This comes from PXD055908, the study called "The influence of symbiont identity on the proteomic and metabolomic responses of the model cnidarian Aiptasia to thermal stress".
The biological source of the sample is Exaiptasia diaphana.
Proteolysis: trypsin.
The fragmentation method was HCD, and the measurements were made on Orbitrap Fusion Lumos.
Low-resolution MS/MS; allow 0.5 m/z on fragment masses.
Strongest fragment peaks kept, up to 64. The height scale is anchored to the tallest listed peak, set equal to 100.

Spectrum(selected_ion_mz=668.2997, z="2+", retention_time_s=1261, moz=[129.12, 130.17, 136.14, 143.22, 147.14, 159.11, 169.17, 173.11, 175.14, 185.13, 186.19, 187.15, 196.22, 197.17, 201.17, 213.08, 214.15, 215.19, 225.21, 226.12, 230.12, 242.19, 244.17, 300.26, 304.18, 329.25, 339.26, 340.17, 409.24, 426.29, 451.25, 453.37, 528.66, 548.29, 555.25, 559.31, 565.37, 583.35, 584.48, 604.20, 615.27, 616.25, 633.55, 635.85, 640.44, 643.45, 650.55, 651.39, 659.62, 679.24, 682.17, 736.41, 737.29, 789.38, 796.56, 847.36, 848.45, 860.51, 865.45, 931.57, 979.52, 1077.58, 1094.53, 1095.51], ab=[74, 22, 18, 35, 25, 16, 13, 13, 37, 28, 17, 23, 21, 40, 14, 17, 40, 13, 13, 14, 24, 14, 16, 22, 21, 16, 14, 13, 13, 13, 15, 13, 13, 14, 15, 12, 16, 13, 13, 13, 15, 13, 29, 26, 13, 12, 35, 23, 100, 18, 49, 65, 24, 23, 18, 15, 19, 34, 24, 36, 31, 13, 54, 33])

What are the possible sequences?
QLDNEGNNFER
Match probability: 99%
Also possible: nothing close

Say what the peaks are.
175.14 -> y1, 214.15 -> a2, 225.21 -> b2-NH3, 242.19 -> b2, 304.18 -> y2, 329.25 -> a3, 339.26 -> b3-H2O, 451.25 -> y3, 565.37 -> y4, 583.35 -> b5-NH3, 659.62 -> p-H2O²⁺, 679.24 -> y5, 736.41 -> y6, 737.29 -> y6 M+1, 848.45 -> y7-NH3, 865.45 -> y7, 979.52 -> y8, 1094.53 -> y9, 1095.51 -> y9 M+1